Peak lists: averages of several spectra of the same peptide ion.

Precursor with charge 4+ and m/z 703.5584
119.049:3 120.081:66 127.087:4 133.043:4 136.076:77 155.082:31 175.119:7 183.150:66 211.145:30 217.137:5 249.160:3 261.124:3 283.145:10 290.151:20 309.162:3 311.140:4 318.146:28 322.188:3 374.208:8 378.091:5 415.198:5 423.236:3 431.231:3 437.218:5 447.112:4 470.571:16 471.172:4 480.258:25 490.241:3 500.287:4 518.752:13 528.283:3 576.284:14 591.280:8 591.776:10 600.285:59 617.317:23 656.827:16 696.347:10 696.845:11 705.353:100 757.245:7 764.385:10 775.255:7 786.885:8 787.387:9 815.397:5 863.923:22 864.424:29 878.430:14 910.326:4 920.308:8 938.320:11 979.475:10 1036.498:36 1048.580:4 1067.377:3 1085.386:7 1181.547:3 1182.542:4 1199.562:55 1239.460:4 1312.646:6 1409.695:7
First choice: YFC[+57.0215]C[+57.0215]GSYFPGYPIYGTNFHGTFR
Probability: 0.99
PTMs: carbamidomethylation on C3 and carbamidomethylation on C4; Molecular formula: C133H171N31O34S2; Theoretical neutral mass: 2810.2046 Da; Intensity explained: 95%; From protein: Keratin-associated protein 7-1 (KRTAP7-1, Q8IUC3)
Ion assignments:
175.119  y1
322.188  y2
423.236  y3
480.258  y4
617.317  y5
309.162  y5++
764.385  y6
878.430  y7
979.475  y8
490.241  y8++
1036.498  y9
518.752  y9++
1199.562  y10
600.285  y10++
1312.646  y11
656.827  y11++
1409.695  y12
705.353  y12++
470.571  y12+++
786.885  y13++
815.397  y14++
863.923  y15++
576.284  y15+++
311.140  b2
471.172  b3
775.255  b6
938.320  b7
1085.386  b8
1239.460  b10
1181.547  y10-H2O
1182.542  y10-NH3
591.280  y10-H2O++
591.776  y10-NH3++
696.347  y12-H2O++
696.845  y12-NH3++
757.245  b6-H2O
920.308  b7-H2O
1067.377  b8-H2O
283.145  a2
910.326  a7
127.087  internal-PG-CO
155.082  internal-PG
183.150  internal-PI-CO
211.145  internal-PI
261.124  internal-YP
318.146  internal-PGY
374.208  internal-YPI
378.091  internal-C[+57.0215]C[+57.0215]G
415.198  internal-PGYP
431.231  internal-GYPI
528.283  internal-PGYPI
120.081  immonium F
133.043  immonium C(cam)
136.076  immonium Y
787.387  y13++ 13C
864.424  y15++ 13C

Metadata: Sample: Homo sapiens. Spectra were acquired by HCD fragmentation.